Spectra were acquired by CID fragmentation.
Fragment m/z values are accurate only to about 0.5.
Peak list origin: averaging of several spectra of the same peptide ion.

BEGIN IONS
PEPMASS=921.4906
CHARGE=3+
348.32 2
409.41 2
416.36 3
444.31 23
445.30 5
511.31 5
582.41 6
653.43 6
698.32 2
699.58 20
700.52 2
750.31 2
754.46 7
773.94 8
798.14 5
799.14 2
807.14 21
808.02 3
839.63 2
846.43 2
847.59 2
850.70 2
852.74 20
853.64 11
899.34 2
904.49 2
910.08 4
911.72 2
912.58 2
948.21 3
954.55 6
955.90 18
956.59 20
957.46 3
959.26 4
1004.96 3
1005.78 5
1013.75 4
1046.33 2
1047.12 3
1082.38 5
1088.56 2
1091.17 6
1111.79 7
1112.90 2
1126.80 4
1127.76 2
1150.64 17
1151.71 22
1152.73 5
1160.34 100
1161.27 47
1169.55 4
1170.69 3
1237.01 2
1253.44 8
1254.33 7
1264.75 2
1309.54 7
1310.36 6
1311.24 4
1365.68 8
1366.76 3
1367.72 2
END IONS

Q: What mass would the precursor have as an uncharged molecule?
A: 2761.450 Da. Working: subtract the proton mass 1.00728 from the m/z, then multiply by 3.

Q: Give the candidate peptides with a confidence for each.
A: [iTRAQ4plex]-LGEPPVDGK[iTRAQ4plex]TDTNPEGLTAAYGK[iTRAQ4plex] (confidence 99%)

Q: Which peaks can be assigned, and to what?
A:
- 348.32: y2
- 416.36: a3
- 444.31: b3
- 445.30: b3 M+1
- 511.31: y3
- 582.41: y4
- 653.43: y5
- 699.58: b11^2+
- 754.46: y6
- 807.14: b13^2+
- 955.90: y16^2+
- 1013.75: y17^2+
- 1091.17: b19^2+
- 1111.79: y19^2+
- 1126.80: b20^2+
- 1150.64: y10
- 1160.34: y20^2+
- 1365.68: y12
- 1366.76: y12 M+1

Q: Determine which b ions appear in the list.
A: b3, b11, b13, b19 and b20.

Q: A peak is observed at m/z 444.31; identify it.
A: You are looking at b3 at m/z 444.31, which corresponds to the first 3 residues (LGE), charge 1+.

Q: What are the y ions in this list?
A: y2, y3, y4, y5, y6, y10, y12, y16, y17, y19 and y20.